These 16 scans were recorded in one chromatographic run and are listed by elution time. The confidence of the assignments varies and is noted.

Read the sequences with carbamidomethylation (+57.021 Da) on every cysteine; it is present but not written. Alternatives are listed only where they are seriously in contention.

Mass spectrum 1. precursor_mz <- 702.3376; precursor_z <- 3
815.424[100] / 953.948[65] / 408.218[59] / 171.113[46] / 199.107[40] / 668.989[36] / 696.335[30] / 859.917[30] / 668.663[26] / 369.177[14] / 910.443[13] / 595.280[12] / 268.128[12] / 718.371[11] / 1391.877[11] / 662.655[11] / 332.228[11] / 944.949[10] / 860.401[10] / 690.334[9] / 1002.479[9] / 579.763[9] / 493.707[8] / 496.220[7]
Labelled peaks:
332.228	y(3)+ +GKK
718.371	y(7)+
815.424	y(8)+ +P
408.218	y(8)++
859.917	y(18)++
910.443	y(19)++ +T
953.948	y(20)++ +S
1002.479	y(21)++ +P
199.107	b(2)+ +TP
595.280	b(13)++
944.949	y(20)-H2O++
268.128	b(3)-H2O+
369.177	b(4)-H2O+
171.113	a(2)+
696.335	precursor-H2O+++
Proposed sequence: TPSTTGSEGGKDATPGAEEGKK 90%
Mods: none
Molecular formula: C85H141N25O37
Calculated monoisotopic mass: 2103.9920 Da

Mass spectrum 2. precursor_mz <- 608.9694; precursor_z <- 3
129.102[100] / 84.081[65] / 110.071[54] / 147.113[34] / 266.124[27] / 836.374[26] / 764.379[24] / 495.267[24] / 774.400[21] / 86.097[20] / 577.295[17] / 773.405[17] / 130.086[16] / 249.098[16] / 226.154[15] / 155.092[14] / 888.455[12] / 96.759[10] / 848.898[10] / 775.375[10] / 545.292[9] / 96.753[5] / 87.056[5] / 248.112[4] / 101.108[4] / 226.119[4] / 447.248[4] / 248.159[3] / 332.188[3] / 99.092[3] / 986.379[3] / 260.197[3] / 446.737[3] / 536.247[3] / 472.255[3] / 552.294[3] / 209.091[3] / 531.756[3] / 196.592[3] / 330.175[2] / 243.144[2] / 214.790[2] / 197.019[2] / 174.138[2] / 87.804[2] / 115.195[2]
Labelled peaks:
147.113	y(1)+ +K
248.159	y(2)+ +T
764.379	y(8)+
446.737	y(9)++ +K
495.267	y(10)++ +P
775.375	y(16)++
848.898	y(17)++ +F
836.374	b(8)+
129.102	y(1)-H2O+
130.086	y(1)-NH3+
101.108	a(1)+
84.081	immonium K-NH3
Proposed sequence: KFGASTEDPKGPSSSTTK 90%
Mods: none
Molecular formula: C77H125N21O30
Calculated monoisotopic mass: 1823.8901 Da

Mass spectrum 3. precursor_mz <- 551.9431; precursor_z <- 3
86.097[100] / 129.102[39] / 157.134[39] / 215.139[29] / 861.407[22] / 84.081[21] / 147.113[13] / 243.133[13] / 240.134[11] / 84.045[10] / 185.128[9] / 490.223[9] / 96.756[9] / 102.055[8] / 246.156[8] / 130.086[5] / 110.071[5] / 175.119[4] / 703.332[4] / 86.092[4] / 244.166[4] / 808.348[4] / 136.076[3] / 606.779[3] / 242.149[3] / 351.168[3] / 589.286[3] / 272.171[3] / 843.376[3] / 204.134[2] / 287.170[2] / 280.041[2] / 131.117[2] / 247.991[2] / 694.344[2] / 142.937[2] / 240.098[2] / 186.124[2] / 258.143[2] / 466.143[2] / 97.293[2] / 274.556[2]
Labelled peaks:
147.113	y(1)+ +K
204.134	y(2)+ +G
351.168	y(3)+ +M[Oxidation]
808.348	y(7)+
606.779	y(10)++ +FEK
185.128	b(2)+ +AI
129.102	y(1)-H2O+
130.086	y(1)-NH3+
186.124	y(2)-H2O+
287.170	y(3)-CH4SO+
157.134	a(2)+
215.139	internal IE-CO
240.134	internal EK-H2O
243.133	internal IE
258.143	internal EK
84.045	immonium E-H2O
84.081	immonium K-NH3
86.097	immonium L/I
102.055	immonium E
Proposed sequence: AIEKFEKEAQEM[Oxidation]GK 90%
Mods: oxidation on M12
Molecular formula: C71H116N18O25S
Calculated monoisotopic mass: 1652.8080 Da

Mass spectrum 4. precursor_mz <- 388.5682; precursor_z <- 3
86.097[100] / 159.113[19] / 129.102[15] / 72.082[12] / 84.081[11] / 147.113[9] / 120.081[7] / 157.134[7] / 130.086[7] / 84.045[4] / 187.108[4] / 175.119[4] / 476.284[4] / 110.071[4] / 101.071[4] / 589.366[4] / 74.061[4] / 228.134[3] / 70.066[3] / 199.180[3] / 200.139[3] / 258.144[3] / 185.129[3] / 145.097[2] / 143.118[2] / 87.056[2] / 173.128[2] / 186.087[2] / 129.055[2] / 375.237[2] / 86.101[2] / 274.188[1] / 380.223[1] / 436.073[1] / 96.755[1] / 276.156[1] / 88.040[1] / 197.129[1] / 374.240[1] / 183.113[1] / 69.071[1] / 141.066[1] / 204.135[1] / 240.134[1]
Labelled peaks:
147.113	y(1)+ +K
74.061	y(1)++
374.240	y(3)+ +VQ
185.129	b(2)+ +LA
129.102	y(1)-H2O+
130.086	y(1)-NH3+
258.144	y(2)-NH3+
157.134	a(2)+
186.087	internal AN
200.139	internal NL-CO
228.134	internal NL
72.082	immonium V
84.045	immonium Q-NH3
84.081	immonium K-NH3
86.097	immonium L/I
87.056	immonium N
101.071	immonium Q
110.071	immonium H
Proposed sequence: LANLQHLVQK 75%

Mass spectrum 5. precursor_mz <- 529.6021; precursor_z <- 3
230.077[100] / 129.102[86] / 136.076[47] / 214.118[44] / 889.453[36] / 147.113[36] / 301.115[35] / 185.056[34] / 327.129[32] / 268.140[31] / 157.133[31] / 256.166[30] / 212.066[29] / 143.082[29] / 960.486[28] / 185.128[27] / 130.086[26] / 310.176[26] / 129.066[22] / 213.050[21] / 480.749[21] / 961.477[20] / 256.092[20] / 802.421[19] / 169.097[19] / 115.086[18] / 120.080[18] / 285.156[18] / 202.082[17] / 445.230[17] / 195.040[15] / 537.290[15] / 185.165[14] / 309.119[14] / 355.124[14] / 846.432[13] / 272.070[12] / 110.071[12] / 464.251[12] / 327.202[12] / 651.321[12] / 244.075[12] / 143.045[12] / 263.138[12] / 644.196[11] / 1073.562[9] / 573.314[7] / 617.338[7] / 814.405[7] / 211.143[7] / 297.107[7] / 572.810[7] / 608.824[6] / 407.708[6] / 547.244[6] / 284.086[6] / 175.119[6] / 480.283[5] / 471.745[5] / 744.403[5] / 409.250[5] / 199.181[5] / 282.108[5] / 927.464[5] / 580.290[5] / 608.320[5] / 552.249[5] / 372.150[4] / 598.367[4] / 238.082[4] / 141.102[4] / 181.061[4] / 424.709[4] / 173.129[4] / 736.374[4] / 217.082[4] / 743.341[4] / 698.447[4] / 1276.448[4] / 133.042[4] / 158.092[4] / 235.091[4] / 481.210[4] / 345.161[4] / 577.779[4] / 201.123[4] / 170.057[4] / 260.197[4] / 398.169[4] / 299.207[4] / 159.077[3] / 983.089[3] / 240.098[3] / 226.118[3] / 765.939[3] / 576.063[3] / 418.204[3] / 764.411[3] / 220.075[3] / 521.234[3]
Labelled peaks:
147.113	y(1)+ +K
310.176	y(2)+ +Y
409.250	y(3)+ +V
480.283	y(4)+ +A
617.338	y(5)+ +H
802.421	y(7)+ +GQ
889.453	y(8)+ +S
445.230	y(8)++
960.486	y(9)+ +A
480.749	y(9)++
1073.562	y(10)+ +L
537.290	y(10)++
572.810	y(11)++ +A
608.320	y(12)++ +A
230.077	b(2)+ +DN
301.115	b(3)+ +A
372.150	b(4)+ +A
129.102	y(1)-H2O+
130.086	y(1)-NH3+
471.745	y(9)-H2O++
212.066	b(2)-H2O+
213.050	b(2)-NH3+
284.086	b(3)-NH3+
355.124	b(4)-NH3+
202.082	a(2)+
115.086	internal AA-CO
143.082	internal AA
157.133	internal AL-CO
159.077	internal AS
185.128	internal AL
214.118	internal AAA
256.166	internal AAL
263.138	internal VY
285.156	internal AAAA
327.202	internal AAAL
110.071	immonium H
136.076	immonium Y
573.314	y(11)++ iso1
608.824	y(12)++ iso1
Proposed sequence: DNAAAALASGQHAVYK 99%
Mods: none
Molecular formula: C68H107N21O23
Calculated monoisotopic mass: 1585.7849 Da

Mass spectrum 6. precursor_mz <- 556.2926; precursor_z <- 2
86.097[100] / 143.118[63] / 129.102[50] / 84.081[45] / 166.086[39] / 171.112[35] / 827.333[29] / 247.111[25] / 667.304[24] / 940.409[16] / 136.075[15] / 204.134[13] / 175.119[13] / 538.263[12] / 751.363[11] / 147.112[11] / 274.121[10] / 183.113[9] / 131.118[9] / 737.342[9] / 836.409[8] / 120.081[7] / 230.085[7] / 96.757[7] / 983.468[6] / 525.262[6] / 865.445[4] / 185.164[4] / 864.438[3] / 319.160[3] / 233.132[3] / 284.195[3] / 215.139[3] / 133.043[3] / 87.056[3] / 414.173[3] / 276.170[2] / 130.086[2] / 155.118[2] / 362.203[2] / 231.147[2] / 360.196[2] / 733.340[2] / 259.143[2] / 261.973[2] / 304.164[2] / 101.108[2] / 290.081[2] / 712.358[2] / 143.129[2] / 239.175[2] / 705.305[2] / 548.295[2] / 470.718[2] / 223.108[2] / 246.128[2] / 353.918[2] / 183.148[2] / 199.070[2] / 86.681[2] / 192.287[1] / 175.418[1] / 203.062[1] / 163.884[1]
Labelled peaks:
147.112	y(1)+ +K
204.134	y(2)+ +G
319.160	y(3)+ +D
737.342	y(7)+
836.409	y(8)+ +V
983.468	y(9)+ +F
276.170	b(2)+ +KF
129.102	y(1)-H2O+
130.086	y(1)-NH3+
259.143	b(2)-NH3+
101.108	a(1)+
84.081	immonium K-NH3
120.081	immonium F
Proposed sequence: KFVGDFVDGK 90%
Mods: none
Molecular formula: C52H78N12O15
Calculated monoisotopic mass: 1110.5710 Da
Further peaks fit a co-eluting peptide: AVICESFER, 2+, precursor 555.77. Ions: b(2)+ 171.112, y(1)+ 175.119, b(3)+ 284.195, y(4)+ 538.263, y(5)+ 667.304, y(6)+ 827.333, y(7)+ 940.409

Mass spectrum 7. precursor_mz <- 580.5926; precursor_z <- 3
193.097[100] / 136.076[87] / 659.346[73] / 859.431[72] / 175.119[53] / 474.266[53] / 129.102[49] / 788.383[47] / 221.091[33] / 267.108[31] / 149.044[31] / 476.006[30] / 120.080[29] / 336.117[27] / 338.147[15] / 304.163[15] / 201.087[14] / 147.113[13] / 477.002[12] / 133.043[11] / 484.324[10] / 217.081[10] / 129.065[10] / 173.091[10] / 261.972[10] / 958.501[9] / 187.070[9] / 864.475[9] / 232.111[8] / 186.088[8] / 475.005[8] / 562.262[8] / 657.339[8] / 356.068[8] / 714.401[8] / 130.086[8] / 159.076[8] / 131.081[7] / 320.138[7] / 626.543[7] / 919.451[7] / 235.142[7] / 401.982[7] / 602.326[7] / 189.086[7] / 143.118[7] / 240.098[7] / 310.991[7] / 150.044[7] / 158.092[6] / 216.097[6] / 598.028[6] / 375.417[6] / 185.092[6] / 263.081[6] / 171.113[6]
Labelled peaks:
175.119	y(1)+ +R
304.163	y(2)+ +E
474.266	y(4)+ +GL
602.326	y(5)+ +Q
659.346	y(6)+ +G
788.383	y(7)+ +E
859.431	y(8)+ +A
958.501	y(9)+ +V
221.091	b(2)+ +GY
336.117	b(3)+ +D
158.092	y(1)-NH3+
193.097	a(2)+
131.081	internal AS-CO
143.118	internal VA-CO
159.076	internal AS
171.113	internal VA
173.091	internal AE-CO
186.088	internal GQ
187.070	internal DA
201.087	internal AE
216.097	internal SQ
133.043	immonium C(cam)
136.076	immonium Y
Proposed sequence: GYDASQCVAEGQGLER 99%
Mods: only the fixed ones
Molecular formula: C70H110N22O28S
Calculated monoisotopic mass: 1738.7581 Da

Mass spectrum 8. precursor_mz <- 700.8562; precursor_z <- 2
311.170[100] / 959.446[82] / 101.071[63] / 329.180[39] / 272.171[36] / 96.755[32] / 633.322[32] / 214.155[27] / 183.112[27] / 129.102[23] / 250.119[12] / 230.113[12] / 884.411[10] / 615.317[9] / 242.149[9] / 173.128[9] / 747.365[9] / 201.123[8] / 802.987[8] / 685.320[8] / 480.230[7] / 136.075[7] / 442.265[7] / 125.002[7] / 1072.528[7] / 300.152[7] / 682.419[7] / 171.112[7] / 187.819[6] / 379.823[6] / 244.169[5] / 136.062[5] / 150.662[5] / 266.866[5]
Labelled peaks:
633.322	y(5)+
747.365	y(6)+ +N
959.446	y(8)+ +PD
480.230	y(8)++
1072.528	y(9)+ +I
201.123	b(2)+ +VT
329.180	b(3)+ +Q
442.265	b(4)+ +I
129.102	y(1)-H2O+
615.317	y(5)-H2O+
183.112	b(2)-H2O+
311.170	b(3)-H2O+
173.128	a(2)+
214.155	internal QI-CO
230.113	internal TQ
242.149	internal QI
101.071	immonium Q
136.075	immonium Y
Proposed sequence: VTQIPDNPPEYK 90%
Mods: none
Molecular formula: C63H97N15O21
Calculated monoisotopic mass: 1399.6983 Da

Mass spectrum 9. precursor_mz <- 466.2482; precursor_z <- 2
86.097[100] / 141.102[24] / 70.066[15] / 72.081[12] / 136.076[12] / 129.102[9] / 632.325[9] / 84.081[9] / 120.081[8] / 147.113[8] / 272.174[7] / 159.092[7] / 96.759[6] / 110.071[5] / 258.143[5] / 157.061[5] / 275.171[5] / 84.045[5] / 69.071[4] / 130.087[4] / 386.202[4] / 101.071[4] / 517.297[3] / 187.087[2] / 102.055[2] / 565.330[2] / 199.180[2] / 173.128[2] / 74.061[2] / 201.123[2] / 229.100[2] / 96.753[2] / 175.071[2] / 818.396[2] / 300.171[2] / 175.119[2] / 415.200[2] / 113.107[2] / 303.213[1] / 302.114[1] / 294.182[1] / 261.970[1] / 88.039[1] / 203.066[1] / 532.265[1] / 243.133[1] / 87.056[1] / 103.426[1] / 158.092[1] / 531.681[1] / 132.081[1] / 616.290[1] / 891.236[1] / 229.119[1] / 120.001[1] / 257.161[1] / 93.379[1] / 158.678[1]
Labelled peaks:
147.113	y(1)+ +K
275.171	y(2)+ +Q
517.297	y(4)+ +LE
632.325	y(5)+ +D
818.396	y(6)+ +W
300.171	b(2)+ +IW
415.200	b(3)+ +D
129.102	y(1)-H2O+
130.087	y(1)-NH3+
257.161	y(2)-H2O+
258.143	y(2)-NH3+
386.202	y(3)-H2O+
272.174	a(2)+
201.123	internal DL-CO
229.119	internal DL
243.133	internal LE
302.114	internal WD
84.045	immonium E-H2O
84.081	immonium K-NH3
86.097	immonium L/I
88.039	immonium D
101.071	immonium Q
102.055	immonium E
159.092	immonium W
Proposed sequence: IWDLEQK 98%
Mods: none
Molecular formula: C43H66N10O13
Calculated monoisotopic mass: 930.4811 Da

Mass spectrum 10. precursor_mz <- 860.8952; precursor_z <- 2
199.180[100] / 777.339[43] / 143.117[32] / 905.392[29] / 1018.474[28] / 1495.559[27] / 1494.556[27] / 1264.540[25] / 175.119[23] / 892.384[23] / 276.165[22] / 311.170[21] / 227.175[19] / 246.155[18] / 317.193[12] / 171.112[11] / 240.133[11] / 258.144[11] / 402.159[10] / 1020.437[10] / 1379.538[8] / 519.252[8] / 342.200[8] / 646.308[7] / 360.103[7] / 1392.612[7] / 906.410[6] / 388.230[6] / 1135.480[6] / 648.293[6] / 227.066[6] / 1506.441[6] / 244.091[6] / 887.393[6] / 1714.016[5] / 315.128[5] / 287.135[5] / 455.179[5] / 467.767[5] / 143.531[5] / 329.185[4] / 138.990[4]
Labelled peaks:
175.119	y(1)+ +R
276.165	y(2)+ +T
519.252	y(4)+ +NE
648.293	y(5)+ +E
777.339	y(6)+ +E
905.392	y(7)+ +Q
1018.474	y(8)+ +L
1264.540	y(10)+ +DM
1392.612	y(11)+ +Q
171.112	b(2)+ +AV
258.144	b(3)+ +S
329.185	b(4)+ +A
887.393	y(7)-H2O+
240.133	b(3)-H2O+
311.170	b(4)-H2O+
143.117	a(2)+
244.091	internal QD
287.135	internal SAQ
315.128	internal AQD
402.159	internal SAQD
Proposed sequence: AVSAQDMLQEENETR 99%
Mods: none
Molecular formula: C68H113N21O29S
Calculated monoisotopic mass: 1719.7734 Da

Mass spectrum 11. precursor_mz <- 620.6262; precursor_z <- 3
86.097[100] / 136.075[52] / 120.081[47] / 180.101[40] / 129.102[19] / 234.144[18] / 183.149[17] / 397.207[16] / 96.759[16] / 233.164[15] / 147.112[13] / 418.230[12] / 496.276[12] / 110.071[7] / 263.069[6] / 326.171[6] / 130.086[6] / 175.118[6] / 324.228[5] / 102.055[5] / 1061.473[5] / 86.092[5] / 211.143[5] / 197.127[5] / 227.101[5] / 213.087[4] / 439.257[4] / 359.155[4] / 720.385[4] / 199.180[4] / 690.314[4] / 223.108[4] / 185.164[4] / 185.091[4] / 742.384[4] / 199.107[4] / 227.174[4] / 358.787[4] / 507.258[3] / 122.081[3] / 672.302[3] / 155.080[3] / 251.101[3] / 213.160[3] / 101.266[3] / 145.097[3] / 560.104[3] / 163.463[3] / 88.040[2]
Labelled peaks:
147.112	y(1)+ +K
234.144	y(2)+ +S
397.207	y(3)+ +Y
199.107	y(3)++
496.276	y(4)+ +V
418.230	y(7)++ +PEI
359.155	b(3)+ +KDD
690.314	b(6)+ +PFS
129.102	y(1)-H2O+
130.086	y(1)-NH3+
720.385	y(6)-H2O+
227.101	b(2)-NH3+
672.302	b(6)-H2O+
155.080	internal GP
185.091	internal DP-CO
185.164	internal IV-CO
213.087	internal DP
213.160	internal IV
223.108	internal SY-CO
251.101	internal SY
439.257	internal PEIV
86.097	immonium L/I
88.040	immonium D
102.055	immonium E
120.081	immonium F
136.075	immonium Y
Proposed sequence: KDDPFSYDGPEIVYSK 90%
Mods: none
Molecular formula: C85H122N18O29
Calculated monoisotopic mass: 1858.8625 Da

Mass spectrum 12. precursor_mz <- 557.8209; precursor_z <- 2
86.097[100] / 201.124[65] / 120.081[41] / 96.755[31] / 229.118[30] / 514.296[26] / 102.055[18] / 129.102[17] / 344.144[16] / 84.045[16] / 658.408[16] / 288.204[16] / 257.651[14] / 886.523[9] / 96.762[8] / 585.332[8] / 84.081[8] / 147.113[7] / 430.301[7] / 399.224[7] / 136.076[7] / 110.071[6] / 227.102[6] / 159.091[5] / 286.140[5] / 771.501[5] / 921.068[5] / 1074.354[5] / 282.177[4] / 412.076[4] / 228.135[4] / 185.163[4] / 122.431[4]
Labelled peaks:
147.113	y(1)+ +K
430.301	y(4)+ +GLL
658.408	y(6)+ +ID
771.501	y(7)+ +I
886.523	y(8)+ +D
229.118	b(2)+ +VE
344.144	b(3)+ +D
129.102	y(1)-H2O+
201.124	a(2)+
286.140	internal IDG
399.224	internal IIDG
84.045	immonium E-H2O
84.081	immonium K-NH3
86.097	immonium L/I
102.055	immonium E
Proposed sequence: VEDIIDGLLK 99%
Mods: none
Molecular formula: C50H87N11O17
Calculated monoisotopic mass: 1113.6281 Da

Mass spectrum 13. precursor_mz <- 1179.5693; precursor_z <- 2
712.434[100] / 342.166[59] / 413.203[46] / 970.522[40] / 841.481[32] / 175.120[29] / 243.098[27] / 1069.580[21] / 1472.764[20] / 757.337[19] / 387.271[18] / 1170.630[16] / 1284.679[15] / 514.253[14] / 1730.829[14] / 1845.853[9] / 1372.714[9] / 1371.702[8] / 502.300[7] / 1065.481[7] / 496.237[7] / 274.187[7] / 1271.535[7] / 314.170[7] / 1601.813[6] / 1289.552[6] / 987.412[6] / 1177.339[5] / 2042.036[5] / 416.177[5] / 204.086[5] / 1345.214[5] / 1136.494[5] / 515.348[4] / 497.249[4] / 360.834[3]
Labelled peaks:
175.120	y(1)+ +R
274.187	y(2)+ +V
387.271	y(3)+ +L
502.300	y(4)+ +D
712.434	y(6)+ +PL
841.481	y(7)+ +E
970.522	y(8)+ +E
1069.580	y(9)+ +V
1170.630	y(10)+ +T
1284.679	y(11)+ +N
1371.702	y(12)+ +S
1472.764	y(13)+ +T
1601.813	y(14)+ +E
1730.829	y(15)+ +E
243.098	b(2)+ +[Acetyl]-AE
342.166	b(3)+ +V
413.203	b(4)+ +A
514.253	b(5)+ +T
757.337	b(7)+ +NE
987.412	b(9)+ +ET
1289.552	b(12)+ +SNT
496.237	b(5)-H2O+
1271.535	b(12)-H2O+
314.170	a(3)+
416.177	internal ATNE
1372.714	y(12)+ iso1
Proposed sequence: [Acetyl]-AEVATNEETSNTVEEPLDLVR 99%
Mods: acetylation on the N-terminus
Molecular formula: C98H160N26O41
Calculated monoisotopic mass: 2357.1234 Da

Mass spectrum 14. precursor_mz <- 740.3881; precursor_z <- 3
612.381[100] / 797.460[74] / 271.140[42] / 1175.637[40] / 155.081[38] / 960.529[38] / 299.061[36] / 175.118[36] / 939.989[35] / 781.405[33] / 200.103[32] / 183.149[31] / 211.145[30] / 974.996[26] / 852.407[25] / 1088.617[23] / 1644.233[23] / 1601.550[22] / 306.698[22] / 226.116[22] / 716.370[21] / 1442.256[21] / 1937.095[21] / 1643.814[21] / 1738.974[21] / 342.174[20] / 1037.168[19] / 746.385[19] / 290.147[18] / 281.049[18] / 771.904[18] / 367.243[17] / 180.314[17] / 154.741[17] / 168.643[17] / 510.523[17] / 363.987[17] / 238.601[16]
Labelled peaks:
175.118	y(1)+ +R
612.381	y(5)+
306.698	y(5)++
797.460	y(8)+ +GGA
960.529	y(9)+ +Y
1088.617	y(10)+ +K
716.370	y(13)++ +LDD
974.996	y(18)++
200.103	b(3)+ +GAA
271.140	b(4)+ +A
342.174	b(5)+ +A
771.904	y(14)-H2O++
226.116	internal GAP
290.147	internal AAF
Proposed sequence: GAAAAFAVELDDKYGGAPVQIR 90%
Mods: none
Molecular formula: C99H155N27O31
Calculated monoisotopic mass: 2218.1382 Da

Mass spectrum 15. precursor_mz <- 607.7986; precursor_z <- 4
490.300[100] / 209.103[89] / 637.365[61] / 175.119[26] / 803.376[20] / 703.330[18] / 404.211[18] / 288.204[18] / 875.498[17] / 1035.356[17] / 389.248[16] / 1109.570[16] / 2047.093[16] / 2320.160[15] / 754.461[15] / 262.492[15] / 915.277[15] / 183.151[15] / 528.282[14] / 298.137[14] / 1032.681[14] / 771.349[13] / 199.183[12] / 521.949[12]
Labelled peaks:
175.119	y(1)+ +R
288.204	y(2)+ +L
389.248	y(3)+ +T
490.300	y(4)+ +T
637.365	y(5)+ +F
209.103	b(2)+ +AH
703.330	b(13)++
803.376	b(15)++ +AE
Proposed sequence: AHFDDTVGIHPTNAEWFTTLR 90%
Mods: none
Molecular formula: C110H158N30O33
Calculated monoisotopic mass: 2427.1608 Da

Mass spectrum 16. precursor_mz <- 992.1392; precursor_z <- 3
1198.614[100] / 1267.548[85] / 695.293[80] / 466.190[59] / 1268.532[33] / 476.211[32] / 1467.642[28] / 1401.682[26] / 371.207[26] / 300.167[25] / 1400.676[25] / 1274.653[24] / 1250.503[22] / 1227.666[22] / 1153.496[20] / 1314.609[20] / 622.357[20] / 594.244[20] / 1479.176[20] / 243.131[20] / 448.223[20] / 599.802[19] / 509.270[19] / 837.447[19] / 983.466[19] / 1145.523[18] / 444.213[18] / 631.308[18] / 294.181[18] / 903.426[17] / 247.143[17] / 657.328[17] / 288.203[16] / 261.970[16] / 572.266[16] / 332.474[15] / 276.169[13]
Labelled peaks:
466.190	y(3)+ +MCR
594.244	y(4)+ +Q
695.293	y(5)+ +T
1153.496	y(9)+
1267.548	y(10)+ +N
1467.642	y(12)+ +SI
476.211	b(4)+
1250.503	y(10)-NH3+
1314.609	y(23)-H2O++
572.266	b(5)-NH3+
Proposed sequence: VDNFISGADINTFLSINSEELTQMCR 90%
Mods: only the fixed ones
Molecular formula: C126H200N34O45S2
Calculated monoisotopic mass: 2973.3848 Da

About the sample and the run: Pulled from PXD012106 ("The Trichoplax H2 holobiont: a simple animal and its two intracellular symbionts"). Taxonomy: Trichoplax sp. H2. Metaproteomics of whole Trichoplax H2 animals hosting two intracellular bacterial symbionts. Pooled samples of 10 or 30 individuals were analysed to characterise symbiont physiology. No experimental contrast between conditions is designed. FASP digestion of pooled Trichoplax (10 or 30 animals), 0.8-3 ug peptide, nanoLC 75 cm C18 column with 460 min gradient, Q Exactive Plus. Sample details: material: whole animals. The protein sample was treated with trypsin for digestion. The peptide ions were fragmented by HCD.